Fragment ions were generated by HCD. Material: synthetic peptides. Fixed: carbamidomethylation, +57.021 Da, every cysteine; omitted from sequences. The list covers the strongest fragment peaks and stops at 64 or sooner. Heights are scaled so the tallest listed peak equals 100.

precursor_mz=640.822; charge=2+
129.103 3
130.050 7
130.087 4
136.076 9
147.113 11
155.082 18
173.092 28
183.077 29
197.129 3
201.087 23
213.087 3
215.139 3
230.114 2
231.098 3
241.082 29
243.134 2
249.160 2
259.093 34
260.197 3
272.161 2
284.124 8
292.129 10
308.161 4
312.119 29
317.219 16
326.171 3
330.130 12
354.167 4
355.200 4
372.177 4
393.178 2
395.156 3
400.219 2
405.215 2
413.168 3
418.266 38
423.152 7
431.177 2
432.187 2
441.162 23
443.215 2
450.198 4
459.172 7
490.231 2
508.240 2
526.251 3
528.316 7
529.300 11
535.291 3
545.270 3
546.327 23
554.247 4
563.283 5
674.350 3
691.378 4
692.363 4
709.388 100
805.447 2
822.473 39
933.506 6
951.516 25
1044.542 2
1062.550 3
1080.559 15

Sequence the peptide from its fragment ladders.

Precursor record: m/z 640.822 | charge 2+ | neutral mass 1279.629 Da.

Series: y; read from: C-terminus; start: water plus a proton (19.018):
y1 147.113: +128.095 = K
y2 260.197: +113.084 = L/I
y3 317.219: +57.022 = G
y4 418.266: +101.047 = T
y5 546.327: +128.061 = Q
y6 709.388: +163.061 = Y
y7 822.473: +113.085 = L/I
y8 951.516: +129.043 = E
y9 1080.559: +129.043 = E
From the end of the y ladder to the whole peptide (MH+): 200.08 = a gap that may be A + E (this step gives no order)

b series read N-terminus first; origin at a proton (1.007):
b2 201.087: +200.080 = a gap that may be A + E (this step gives no order)
b3 330.130: +129.043 = E
b4 459.172: +129.042 = E

Together the steps give (200.080 Da)EELYQTGLK, with each open stretch written as its mass. Any L could be I.

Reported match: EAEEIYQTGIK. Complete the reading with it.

Gap 200.080 -> EA (200.080)
Whole peptide: calculated 1279.630 Da, measured 1279.629.

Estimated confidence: 99%
Peak assignments: 147.113 -> y1; 260.197 -> y2; 317.219 -> y3; 418.266 -> y4; 546.327 -> y5; 709.388 -> y6; 355.200 -> y6^2+; 822.473 -> y7; 951.516 -> y8; 1080.559 -> y9; 201.087 -> b2; 330.130 -> b3; 459.172 -> b4; 129.103 -> y1-H2O; 130.087 -> y1-NH3; 528.316 -> y5-H2O; 529.300 -> y5-NH3; 691.378 -> y6-H2O; 692.363 -> y6-NH3; 805.447 -> y7-NH3; 933.506 -> y8-H2O; 1062.550 -> y9-H2O; 183.077 -> b2-H2O; 312.119 -> b3-H2O; 441.162 -> b4-H2O; 554.247 -> b5-H2O; 173.092 -> a2; 431.177 -> a4; 215.139 -> internal-EI-CO; 230.114 -> internal-QT; 231.098 -> internal-EE-CO; 241.082 -> internal-EE-H2O; 243.134 -> internal-EI; 259.093 -> internal-EE; 272.161 -> internal-TGI; 292.129 -> internal-YQ; 354.167 -> internal-EEI-H2O; 372.177 -> internal-EEI; 393.178 -> internal-YQT; 400.219 -> internal-QTGI; 405.215 -> internal-IYQ; 443.215 -> internal-AEEI; 450.198 -> internal-YQTG; 136.076 -> imm(Y)